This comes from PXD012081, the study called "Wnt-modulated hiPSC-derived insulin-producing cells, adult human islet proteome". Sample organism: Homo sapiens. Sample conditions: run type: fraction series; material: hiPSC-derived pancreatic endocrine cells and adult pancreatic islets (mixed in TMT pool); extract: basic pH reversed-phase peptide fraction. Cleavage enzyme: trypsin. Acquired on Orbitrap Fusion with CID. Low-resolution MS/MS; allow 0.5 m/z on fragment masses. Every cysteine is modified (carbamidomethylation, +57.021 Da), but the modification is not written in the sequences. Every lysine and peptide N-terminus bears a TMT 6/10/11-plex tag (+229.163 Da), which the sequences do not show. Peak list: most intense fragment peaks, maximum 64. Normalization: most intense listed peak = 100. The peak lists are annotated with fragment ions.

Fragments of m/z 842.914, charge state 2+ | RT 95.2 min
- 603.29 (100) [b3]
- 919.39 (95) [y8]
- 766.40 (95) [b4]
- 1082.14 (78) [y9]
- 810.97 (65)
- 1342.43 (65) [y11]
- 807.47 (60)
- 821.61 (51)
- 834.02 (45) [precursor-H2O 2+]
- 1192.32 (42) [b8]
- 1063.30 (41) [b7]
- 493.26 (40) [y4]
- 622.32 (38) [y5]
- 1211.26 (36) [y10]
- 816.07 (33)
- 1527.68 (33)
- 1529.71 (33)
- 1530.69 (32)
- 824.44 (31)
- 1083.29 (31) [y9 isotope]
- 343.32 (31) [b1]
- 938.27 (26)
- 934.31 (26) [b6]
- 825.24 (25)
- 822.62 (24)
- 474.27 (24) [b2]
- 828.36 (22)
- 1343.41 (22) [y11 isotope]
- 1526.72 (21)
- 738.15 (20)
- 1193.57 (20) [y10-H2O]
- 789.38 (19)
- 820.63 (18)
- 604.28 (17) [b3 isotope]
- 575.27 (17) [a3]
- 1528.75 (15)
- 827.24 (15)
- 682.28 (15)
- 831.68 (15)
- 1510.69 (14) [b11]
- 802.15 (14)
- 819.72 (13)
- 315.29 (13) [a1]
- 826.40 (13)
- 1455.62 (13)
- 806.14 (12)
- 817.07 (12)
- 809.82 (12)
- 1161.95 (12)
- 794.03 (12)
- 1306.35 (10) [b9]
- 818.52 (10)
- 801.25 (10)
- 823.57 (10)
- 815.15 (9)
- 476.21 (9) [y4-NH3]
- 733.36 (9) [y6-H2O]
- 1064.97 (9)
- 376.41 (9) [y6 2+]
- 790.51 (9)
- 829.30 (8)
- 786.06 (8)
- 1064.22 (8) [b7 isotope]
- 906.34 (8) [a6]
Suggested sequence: LMEYPAEENGFR - 0.99
PTMs: only the fixed ones | Elemental formula: C72[13C]4H114N17[15N]O23S | Bond coverage: 9 of 11 | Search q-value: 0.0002 | Source protein: Autophagy protein 5 (ATG5, Q9H1Y0) | Protein positions: 172-183 | Neutral mass: 1683.813 Da